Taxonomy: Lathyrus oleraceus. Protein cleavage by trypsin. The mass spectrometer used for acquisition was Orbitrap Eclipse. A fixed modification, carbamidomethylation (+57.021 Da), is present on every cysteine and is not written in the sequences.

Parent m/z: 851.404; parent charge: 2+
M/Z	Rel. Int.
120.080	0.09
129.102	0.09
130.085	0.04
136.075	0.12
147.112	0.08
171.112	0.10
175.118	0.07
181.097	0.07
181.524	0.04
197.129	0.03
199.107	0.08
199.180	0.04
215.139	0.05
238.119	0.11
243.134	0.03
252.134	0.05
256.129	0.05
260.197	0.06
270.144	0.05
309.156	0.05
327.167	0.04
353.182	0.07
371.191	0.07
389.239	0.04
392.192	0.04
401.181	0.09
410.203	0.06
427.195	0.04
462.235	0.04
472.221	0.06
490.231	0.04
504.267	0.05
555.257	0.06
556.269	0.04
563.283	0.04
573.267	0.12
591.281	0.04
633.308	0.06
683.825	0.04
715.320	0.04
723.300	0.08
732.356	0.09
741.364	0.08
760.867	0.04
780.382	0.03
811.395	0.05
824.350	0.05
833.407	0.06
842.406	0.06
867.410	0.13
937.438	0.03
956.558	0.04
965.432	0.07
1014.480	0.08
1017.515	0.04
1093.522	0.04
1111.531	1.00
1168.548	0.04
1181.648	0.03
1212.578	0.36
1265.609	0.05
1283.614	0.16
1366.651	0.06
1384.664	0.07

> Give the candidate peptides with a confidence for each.
YGPTATPFSFEDEIK
Confidence: almost certain, 99%
Runners-up: -

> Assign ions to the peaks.
120.080 Imm-F; 129.102 y1-H2O; 130.085 y1-NH3; 136.075 Imm-Y; 147.112 y1; 171.112 internal PT-CO; 181.097 internal PT-H2O; 199.107 internal PT; 215.139 internal EI-CO; 238.119 internal GPT-H2O; 243.134 internal EI; 252.134 internal PTA-H2O; 256.129 internal GPT; 260.197 y2; 270.144 internal PTA; 327.167 internal GPTA; 371.191 internal PTAT; 389.239 y3; 401.181 b4-H2O; 462.235 a5; 472.221 b5-H2O; 490.231 b5; 504.267 y4; 556.269 y9(2+); 563.283 a6; 573.267 b6-H2O; 591.281 b6; 633.308 y5; 683.825 y12-H2O(2+); 723.300 internal PFSFED; 732.356 y13-H2O(2+); 741.364 y13(2+); 760.867 y14-H2O(2+); 780.382 y6; 842.406 p-H2O(2+); 867.410 y7; 1014.480 y8; 1093.522 y9-H2O; 1111.531 y9; 1212.578 y10; 1265.609 y11-H2O; 1283.614 y11; 1366.651 y12-H2O; 1384.664 y12

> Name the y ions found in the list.
y1, y2, y3, y4, y5, y6, y7, y8, y9, y10, y11, y12 and y13.